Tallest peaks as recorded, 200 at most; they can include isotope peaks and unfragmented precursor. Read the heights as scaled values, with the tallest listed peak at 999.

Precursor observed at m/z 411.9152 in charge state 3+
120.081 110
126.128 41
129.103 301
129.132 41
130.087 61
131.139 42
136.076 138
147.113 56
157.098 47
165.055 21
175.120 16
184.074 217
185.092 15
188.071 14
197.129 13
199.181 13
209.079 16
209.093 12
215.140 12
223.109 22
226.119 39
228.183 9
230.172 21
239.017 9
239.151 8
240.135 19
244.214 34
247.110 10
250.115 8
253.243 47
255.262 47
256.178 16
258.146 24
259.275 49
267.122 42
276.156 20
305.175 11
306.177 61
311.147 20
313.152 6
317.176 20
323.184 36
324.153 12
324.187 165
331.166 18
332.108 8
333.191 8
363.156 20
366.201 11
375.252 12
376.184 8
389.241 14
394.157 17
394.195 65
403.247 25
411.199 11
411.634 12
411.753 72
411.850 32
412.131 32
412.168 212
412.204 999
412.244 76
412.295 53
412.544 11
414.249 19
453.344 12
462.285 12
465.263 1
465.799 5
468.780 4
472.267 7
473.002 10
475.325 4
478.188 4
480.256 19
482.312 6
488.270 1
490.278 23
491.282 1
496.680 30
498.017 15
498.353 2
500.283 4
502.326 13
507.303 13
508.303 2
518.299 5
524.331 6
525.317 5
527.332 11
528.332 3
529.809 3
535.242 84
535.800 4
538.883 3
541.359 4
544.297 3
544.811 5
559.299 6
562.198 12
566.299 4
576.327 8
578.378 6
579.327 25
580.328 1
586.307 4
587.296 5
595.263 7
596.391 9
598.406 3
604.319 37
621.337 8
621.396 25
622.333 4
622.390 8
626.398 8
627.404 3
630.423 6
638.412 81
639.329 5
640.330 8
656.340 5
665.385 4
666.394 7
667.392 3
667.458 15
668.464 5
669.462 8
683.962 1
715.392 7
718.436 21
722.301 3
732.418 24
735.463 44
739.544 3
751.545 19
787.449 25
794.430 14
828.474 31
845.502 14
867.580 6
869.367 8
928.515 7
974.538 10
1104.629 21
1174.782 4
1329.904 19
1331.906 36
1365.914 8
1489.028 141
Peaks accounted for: 120.081 is F immonium, 129.103 is y1-H2O, 130.087 is y1-NH3, 147.113 is y1, 228.183 is a2, 239.151 is b2-NH3, 256.178 is b2, 258.146 is y2-H2O, 276.156 is y2, 375.252 is a3, 389.241 is y3, 403.247 is b3, 414.249 is b7-H2O 2+, 462.285 is a4, 472.267 is b4-H2O, 490.278 is b4, 491.282 is b4 isotope, 502.326 is y4, 535.800 is b9-NH3 2+, 576.327 is a5, 586.307 is b5-H2O, 587.296 is b5-NH3, 604.319 is b5, 630.423 is y5, 715.392 is b6-NH3, 732.418 is b6, 828.474 is b7-NH3, 845.502 is b7
Possible identities:
1. RVFSNKLLEK, 0.99
Modifications: none
Elemental formula: C56H96N16O15
Calculated mass: 1232.7241 Da
Precursor mass error: -0.3 ppm
Intensity explained: 18%
Cleavages seen: 8 of 9
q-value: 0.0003
Organism: Homo sapiens
Observed mass: 1232.724 Da

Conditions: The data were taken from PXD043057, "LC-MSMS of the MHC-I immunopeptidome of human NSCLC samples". The analysed material came from Homo sapiens. Conditions of this sample: material: lung tumor tissue; clinical group: non-small cell lung carcinoma; extract: MHC class I immunoprecipitation (W6/32), eluted peptides. Digestion: none; peptides measured without protease treatment. Acquisition instrument: orbitrap.